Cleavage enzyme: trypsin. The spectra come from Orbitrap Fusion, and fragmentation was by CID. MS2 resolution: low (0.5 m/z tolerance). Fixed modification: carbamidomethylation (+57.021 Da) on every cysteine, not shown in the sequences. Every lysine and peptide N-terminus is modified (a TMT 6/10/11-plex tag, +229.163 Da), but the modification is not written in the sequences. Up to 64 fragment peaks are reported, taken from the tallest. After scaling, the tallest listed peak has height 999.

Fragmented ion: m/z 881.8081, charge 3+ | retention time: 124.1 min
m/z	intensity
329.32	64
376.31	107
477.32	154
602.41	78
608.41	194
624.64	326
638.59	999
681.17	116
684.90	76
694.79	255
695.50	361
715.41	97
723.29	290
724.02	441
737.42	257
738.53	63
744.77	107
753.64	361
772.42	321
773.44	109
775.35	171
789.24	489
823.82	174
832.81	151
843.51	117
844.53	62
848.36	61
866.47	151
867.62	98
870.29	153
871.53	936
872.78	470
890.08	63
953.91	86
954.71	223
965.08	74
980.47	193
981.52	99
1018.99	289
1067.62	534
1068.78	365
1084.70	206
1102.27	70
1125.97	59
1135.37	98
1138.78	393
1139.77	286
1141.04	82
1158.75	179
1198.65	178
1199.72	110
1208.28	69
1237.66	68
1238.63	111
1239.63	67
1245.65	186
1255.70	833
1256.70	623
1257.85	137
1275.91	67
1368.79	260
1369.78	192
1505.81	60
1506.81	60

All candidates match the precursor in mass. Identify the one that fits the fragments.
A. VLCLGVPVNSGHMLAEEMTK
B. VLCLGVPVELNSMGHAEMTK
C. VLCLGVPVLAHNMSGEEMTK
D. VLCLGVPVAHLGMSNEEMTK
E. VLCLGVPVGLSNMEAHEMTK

The answer is D, VLCLGVPVAHLGMSNEEMTK. Compare the matched b and y ions: 15 for A, 15 for B, 17 for C, 28 for D and 15 for E.

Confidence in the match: very high, 99%
Annotated peaks:
329.32,b1
376.31,y1
477.32,y2
602.41,b3
608.41,y3
624.64,y15+++
638.59,b10++
684.90,y10++
694.79,b11++
715.41,b4
737.42,y4
738.53,y4 iso1
753.64,y11++
772.42,b5
773.44,b5 iso1
789.24,b13++ or y12++
832.81,b14++
843.51,a6
848.36,y5-H2O
866.47,y5
867.62,y5 iso1
871.53,b6
953.91,b16++
965.08,y16++
980.47,y6
981.52,y6 iso1
1018.99,b17++
1067.62,y7 or b8
1138.78,b9
1139.77,b9 iso1
1198.65,y8
1199.72,y8 iso1
1237.66,y9-H2O
1238.63,y9-NH3
1239.63,y9-NH3 iso1
1255.70,y9
1256.70,y9 iso1
1275.91,b10
1368.79,y10
1369.78,y10 iso1
1505.81,y11
1506.81,y11 iso1